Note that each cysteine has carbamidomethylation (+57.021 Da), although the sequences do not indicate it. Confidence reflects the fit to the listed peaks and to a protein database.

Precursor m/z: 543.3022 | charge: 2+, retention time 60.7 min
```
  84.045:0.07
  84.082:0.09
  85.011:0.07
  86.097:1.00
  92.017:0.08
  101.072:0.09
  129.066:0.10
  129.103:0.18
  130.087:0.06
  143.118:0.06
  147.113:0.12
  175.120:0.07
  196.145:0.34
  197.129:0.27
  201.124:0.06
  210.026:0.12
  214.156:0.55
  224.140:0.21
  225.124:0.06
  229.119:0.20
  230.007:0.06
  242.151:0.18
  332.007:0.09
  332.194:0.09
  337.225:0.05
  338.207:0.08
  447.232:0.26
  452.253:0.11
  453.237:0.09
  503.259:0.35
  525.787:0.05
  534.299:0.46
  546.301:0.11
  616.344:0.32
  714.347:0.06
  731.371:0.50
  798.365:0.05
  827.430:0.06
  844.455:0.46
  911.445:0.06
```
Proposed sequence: QIIDLGNGQK (99%)
Modified residues: none
Monoisotopic mass: 1084.5877 Da
Backbone bonds with an ion: 6 of 9
Fragment ions: 86.097 imm(L/I), 214.156 a2, 731.371 y7, 534.299 precursor-18^2, 844.455 y8, 503.259 y5, 616.344 y6, 224.140 b2-18, 229.119 internal ID, 129.103 y1-18, 242.151 b2, 147.113 y1, 452.253 b4-18, 84.082 imm(K-17), 101.072 a1, 332.194 y3, 453.237 b4-17, 338.207 b3-17, 84.045 imm(Q-17), 201.124 internal ID-28, 714.347 y7-17, 827.430 y8-17, 130.087 y1-17, 225.124 b2-17, 337.225 b3-18
Likely co-fragmented peptide: EKPQEGEIVAVGSGAR, 3+, precursor 542.95. Ions: 175.120 y1, 447.232 y5, 546.301 y6, 798.365 b7, 911.445 b8

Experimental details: Enzyme used for proteolysis: trypsin. Mass spectrometer: Q Exactive.